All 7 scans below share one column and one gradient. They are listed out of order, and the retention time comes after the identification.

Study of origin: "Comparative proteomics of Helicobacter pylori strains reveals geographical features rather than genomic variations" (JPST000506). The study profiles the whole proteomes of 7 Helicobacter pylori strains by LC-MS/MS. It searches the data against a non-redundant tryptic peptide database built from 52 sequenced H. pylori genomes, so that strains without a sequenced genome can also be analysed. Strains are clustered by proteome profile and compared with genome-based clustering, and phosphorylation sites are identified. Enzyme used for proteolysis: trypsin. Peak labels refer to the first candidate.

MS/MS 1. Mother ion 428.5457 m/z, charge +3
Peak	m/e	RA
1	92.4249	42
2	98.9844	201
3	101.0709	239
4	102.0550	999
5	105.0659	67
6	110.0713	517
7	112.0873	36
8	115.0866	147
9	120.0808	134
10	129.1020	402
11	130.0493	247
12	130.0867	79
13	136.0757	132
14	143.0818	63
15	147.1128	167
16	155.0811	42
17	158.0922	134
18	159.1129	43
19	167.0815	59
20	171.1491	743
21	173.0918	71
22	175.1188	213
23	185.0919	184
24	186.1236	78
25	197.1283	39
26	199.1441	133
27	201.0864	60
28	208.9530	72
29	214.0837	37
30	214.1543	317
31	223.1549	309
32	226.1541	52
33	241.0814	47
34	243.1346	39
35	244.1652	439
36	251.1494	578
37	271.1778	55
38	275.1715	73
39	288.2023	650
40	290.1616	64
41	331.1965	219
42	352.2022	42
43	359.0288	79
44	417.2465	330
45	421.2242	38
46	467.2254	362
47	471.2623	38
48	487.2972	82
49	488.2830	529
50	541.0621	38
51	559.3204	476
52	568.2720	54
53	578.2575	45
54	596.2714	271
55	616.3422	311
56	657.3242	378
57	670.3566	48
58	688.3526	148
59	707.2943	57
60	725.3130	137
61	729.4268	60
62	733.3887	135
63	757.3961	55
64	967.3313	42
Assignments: 175.1188 [y1+]; 288.2023 [y2+]; 417.2465 [y3+]; 488.2830 [y4+]; 559.3204 [y5+]; 688.3526 [y6+]; 251.1494 [b2+]; 352.2022 [b3+]; 467.2254 [b4+]; 596.2714 [b5+]; 725.3130 [b6+]; 158.0922 [y1-NH3+]; 271.1778 [y2-NH3+]; 471.2623 [y4-NH3+]; 670.3566 [y6-H2O+]; 578.2575 [b5-H2O+]; 707.2943 [b6-H2O+]; 223.1549 [a2+]; 568.2720 [a5+]; 115.0866 [int. AA-CO]; 143.0818 [int. AA]; 173.0918 [int. EA-CO]; 201.0864 [int. EA]; 243.1346 [int. EI]; 102.0550 [imm E]; 110.0713 [imm H]; 112.0873 [imm R-NH3]
Plausible peptides:
1. HLTN(+0.98)EEAAEIR (99%)
Eluted at 37.6 min

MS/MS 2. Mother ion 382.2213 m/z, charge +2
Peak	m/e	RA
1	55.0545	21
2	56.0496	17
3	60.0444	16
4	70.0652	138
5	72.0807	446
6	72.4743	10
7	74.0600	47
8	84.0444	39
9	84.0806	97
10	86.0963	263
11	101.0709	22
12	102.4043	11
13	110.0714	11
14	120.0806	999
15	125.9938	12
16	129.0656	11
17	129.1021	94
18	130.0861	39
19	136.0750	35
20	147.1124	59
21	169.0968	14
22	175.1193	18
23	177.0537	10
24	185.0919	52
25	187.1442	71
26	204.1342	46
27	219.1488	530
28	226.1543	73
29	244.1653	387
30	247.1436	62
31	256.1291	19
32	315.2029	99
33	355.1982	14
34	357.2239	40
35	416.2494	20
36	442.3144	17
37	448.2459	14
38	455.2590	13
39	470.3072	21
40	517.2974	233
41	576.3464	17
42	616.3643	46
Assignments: 147.1124 [y1+]; 244.1653 [y2+]; 315.2029 [y3+]; 416.2494 [y4+]; 517.2974 [y5+]; 616.3643 [y6+]; 247.1436 [b2+]; 129.1021 [y1-H2O+]; 130.0861 [y1-NH3+]; 226.1543 [y2-H2O+]; 219.1488 [a2+]; 169.0968 [int. AP]; 70.0652 [imm P]; 72.0807 [imm V]; 74.0600 [imm T]; 84.0806 [imm K-NH3]; 120.0806 [imm F]
Plausible peptides:
1. FVTTAPK (99%)
Eluted at 0.0 min

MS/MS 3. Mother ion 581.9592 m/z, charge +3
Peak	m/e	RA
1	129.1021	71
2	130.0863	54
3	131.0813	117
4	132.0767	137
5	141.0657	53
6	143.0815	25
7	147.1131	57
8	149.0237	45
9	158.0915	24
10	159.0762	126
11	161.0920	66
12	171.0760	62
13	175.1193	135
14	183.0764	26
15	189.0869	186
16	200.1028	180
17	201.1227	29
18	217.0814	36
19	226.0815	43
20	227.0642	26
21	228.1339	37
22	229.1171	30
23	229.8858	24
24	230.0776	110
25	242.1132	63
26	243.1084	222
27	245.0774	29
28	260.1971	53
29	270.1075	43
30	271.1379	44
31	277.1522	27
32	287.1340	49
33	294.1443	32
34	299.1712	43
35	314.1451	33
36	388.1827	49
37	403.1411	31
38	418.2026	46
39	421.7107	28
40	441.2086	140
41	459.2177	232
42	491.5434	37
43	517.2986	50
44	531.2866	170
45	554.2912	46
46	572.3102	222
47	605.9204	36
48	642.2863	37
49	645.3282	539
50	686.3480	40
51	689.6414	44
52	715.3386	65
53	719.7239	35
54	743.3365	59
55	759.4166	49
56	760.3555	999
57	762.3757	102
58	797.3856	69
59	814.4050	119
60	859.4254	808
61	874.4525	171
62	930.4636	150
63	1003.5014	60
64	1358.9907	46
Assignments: 175.1193 [y1+]; 418.2026 [y3+]; 531.2866 [y4+]; 645.3282 [y5+]; 760.3555 [y6+]; 859.4254 [y7+]; 930.4636 [y8+]; 189.0869 [b2+]; 388.1827 [b4+]; 459.2177 [b5+]; 572.3102 [b6+]; 686.3480 [b7+]; 814.4050 [b8+]; 158.0915 [y1-NH3+]; 287.1340 [y2-NH3+]; 743.3365 [y6-NH3+]; 421.7107 [y7-NH3++]; 171.0760 [b2-H2O+]; 242.1132 [b3-H2O+]; 441.2086 [b5-H2O+]; 554.2912 [b6-H2O+]; 797.3856 [b8-NH3+]; 161.0920 [a2+]; 131.0813 [int. SA-CO]; 141.0657 [int. SA-H2O]; 159.0762 [int. SA]; 200.1028 [int. AQ]; 228.1339 [int. IN]; 230.0776 [int. N(+0.98)N]; 243.1084 [int. NQ]; 271.1379 [int. AQA]; 299.1712 [int. AIN]; 314.1451 [int. NQA]
Plausible peptides:
1. TSAQAINQAVN(+0.98)NLNER (95%)
Eluted at 86.1 min

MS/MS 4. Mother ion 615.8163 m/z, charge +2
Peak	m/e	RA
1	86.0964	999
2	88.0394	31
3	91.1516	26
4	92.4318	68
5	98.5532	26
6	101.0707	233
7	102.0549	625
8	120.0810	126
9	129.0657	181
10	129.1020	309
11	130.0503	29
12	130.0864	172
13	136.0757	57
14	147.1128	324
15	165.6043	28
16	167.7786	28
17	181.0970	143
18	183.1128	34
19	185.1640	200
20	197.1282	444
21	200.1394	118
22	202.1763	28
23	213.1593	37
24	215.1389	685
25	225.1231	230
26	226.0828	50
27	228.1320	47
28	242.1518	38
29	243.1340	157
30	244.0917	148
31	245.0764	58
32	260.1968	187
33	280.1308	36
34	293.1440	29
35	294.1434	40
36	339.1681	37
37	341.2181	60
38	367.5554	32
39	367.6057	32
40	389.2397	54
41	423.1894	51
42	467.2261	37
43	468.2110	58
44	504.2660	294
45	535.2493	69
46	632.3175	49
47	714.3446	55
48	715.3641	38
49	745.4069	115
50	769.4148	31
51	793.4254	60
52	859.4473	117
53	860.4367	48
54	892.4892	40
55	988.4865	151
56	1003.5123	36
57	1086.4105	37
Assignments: 147.1128 [y1+]; 260.1968 [y2+]; 389.2397 [y3+]; 504.2660 [y4+]; 745.4069 [y6+]; 859.4473 [y7+]; 988.4865 [y8+]; 243.1340 [b2+]; 129.1020 [y1-H2O+]; 130.0864 [y1-NH3+]; 225.1231 [b2-H2O+]; 468.2110 [b4-H2O+]; 102.0549 [a1+]; 215.1389 [a2+]; 200.1394 [int. NL-CO]; 226.0828 [int. EN-H2O]; 228.1320 [int. NL]; 242.1518 [int. LQ]; 244.0917 [int. EN]; 245.0764 [int. N(+0.98)E]; 86.0964 [imm L/I]; 101.0707 [imm Q]
Plausible peptides:
1. EIENLQN(+0.98)EIK (99%)
Eluted at 102.9 min

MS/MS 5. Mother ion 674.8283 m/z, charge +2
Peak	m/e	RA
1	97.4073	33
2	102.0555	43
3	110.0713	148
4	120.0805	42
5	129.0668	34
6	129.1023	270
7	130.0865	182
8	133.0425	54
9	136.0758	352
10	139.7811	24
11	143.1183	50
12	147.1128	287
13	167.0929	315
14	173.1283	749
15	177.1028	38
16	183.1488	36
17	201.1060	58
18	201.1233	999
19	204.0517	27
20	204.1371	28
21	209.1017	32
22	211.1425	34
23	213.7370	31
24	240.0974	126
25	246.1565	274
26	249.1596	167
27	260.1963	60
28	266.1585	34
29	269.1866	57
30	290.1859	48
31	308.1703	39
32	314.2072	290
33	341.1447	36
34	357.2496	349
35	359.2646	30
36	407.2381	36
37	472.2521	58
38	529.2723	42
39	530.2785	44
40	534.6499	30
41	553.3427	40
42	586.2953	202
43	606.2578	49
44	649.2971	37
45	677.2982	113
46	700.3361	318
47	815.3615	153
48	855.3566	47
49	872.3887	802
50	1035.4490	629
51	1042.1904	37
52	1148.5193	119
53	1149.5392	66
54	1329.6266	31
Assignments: 246.1565 [y2+]; 472.2521 [y4+]; 529.2723 [y5+]; 586.2953 [y6+]; 700.3361 [y7+]; 815.3615 [y8+]; 872.3887 [y9+]; 1035.4490 [y10+]; 1148.5193 [y11+]; 201.1233 [b2+]; 314.2072 [b3+]; 855.3566 [y9-NH3+]; 173.1283 [a2+]; 341.1447 [int. GGPE]; 102.0555 [imm E]; 136.0758 [imm Y]
Plausible peptides:
1. SLLYGDNGGPEAR (99%)
Eluted at 101.7 min

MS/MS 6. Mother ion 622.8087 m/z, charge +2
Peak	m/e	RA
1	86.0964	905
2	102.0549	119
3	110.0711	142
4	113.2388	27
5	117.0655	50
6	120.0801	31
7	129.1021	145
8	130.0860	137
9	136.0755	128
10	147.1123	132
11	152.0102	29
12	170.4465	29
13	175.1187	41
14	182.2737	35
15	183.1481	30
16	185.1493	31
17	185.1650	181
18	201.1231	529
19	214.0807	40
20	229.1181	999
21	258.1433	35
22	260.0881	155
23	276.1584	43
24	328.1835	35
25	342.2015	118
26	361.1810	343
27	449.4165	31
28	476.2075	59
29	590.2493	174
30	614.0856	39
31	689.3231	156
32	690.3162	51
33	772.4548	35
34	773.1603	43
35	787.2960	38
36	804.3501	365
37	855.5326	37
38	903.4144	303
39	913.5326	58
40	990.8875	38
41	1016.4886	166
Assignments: 175.1187 [y1+]; 361.1810 [y3+]; 476.2075 [y4+]; 590.2493 [y5+]; 689.3231 [y6+]; 804.3501 [y7+]; 903.4144 [y8+]; 1016.4886 [y9+]; 229.1181 [b2+]; 342.2015 [b3+]; 201.1231 [a2+]; 328.1835 [int. IVD]; 86.0964 [imm L/I]; 102.0549 [imm E]
Plausible peptides:
1. VEIVDVNN(+0.98)GER (99%)
Eluted at 88.3 min

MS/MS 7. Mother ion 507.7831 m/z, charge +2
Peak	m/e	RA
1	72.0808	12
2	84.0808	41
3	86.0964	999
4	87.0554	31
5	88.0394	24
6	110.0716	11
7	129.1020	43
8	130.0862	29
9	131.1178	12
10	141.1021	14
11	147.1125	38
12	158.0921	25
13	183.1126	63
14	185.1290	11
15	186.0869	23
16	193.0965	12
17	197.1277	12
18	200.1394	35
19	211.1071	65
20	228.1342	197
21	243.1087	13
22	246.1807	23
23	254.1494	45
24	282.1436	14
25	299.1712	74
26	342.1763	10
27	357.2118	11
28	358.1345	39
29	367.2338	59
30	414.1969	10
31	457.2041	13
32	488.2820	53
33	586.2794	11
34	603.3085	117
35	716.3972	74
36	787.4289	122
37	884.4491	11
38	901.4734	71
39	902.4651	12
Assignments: 147.1125 [y1+]; 246.1807 [y2+]; 488.2820 [y4+]; 603.3085 [y5+]; 716.3972 [y6+]; 787.4289 [y7+]; 901.4734 [y8+]; 228.1342 [b2+]; 299.1712 [b3+]; 129.1020 [y1-H2O+]; 130.0862 [y1-NH3+]; 357.2118 [y3-NH3+]; 586.2794 [y5-NH3+]; 884.4491 [y8-NH3+]; 211.1071 [b2-NH3+]; 282.1436 [b3-NH3+]; 200.1394 [a2+]; 158.0921 [int. NA-CO]; 185.1290 [int. AL]; 186.0869 [int. NA]; 243.1087 [int. NQ]; 342.1763 [int. NQV]; 358.1345 [int. N(+0.98)NQ]; 414.1969 [int. NALN(+0.98)]; 457.2041 [int. N(+0.98)NQV]; 72.0808 [imm V]; 84.0808 [imm K-NH3]; 86.0964 [imm L/I]; 87.0554 [imm N]
Plausible peptides:
1. INALN(+0.98)NQVK (95%)
Eluted at 35.3 min